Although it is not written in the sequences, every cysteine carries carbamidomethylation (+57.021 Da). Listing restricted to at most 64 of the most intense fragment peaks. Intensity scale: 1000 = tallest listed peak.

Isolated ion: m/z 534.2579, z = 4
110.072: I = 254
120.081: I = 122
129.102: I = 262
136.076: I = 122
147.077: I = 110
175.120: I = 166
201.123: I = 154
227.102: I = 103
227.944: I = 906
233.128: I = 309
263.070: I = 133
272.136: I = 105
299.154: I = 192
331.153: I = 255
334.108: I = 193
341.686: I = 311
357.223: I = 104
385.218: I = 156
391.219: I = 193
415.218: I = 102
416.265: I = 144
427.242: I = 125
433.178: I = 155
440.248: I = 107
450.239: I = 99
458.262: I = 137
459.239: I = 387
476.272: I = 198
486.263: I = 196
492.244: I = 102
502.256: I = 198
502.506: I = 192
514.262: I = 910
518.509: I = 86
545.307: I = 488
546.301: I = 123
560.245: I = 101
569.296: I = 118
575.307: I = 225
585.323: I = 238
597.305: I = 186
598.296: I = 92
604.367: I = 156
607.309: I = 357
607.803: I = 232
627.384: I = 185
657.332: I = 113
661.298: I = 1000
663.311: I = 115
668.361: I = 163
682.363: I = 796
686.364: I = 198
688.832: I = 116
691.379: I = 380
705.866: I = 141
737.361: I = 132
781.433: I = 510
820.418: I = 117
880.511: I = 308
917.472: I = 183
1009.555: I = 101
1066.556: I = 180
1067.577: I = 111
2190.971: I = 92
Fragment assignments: y1 +R at 175.12 | y3 +IQ at 416.27 | y4 +E at 545.31 | y5 +H at 682.36 | y5 2+ at 341.69 | y6 +V at 781.43 | y6 2+ at 391.22 | y8 2+ +AV at 476.27 | y9 +D at 1066.56 | y10 2+ +M(ox) at 607.31 | y11 2+ +Y at 688.83 | y12 2+ +P at 737.36 | b2 +DR at 272.14 | b3 +L at 385.22 | b4 +E at 514.26 | b5 +M(ox) at 661.30 | b5 2+ at 331.15 | y10-CH4SO 2+ at 575.31 | y10-H2O 2+ at 598.30 | a3 at 357.22 | M(ox)D internal at 263.07 | M(ox)DA internal at 334.11 | M(ox)DAV internal at 433.18 | imm. H at 110.07 | imm. Y at 136.08
Sequence: DRLEM(ox)PYM(ox)DAVVHEIQR, almost certain, 99%
Molecular formula: C90H144N26O30S2
Calculated mass: 2132.9983 Da
Mass error: +2.0 ppm
Intensity explained: 50%
Bonds covered: 13 of 16
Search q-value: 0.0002

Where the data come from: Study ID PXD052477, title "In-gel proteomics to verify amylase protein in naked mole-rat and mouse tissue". The study's record names Mus musculus and Heterocephalus glaber. Conditions of this sample: extract: in-gel tryptic digest. Enzyme: trypsin. Acquisition details: instrument Orbitrap Exploris 480, fragmentation HCD.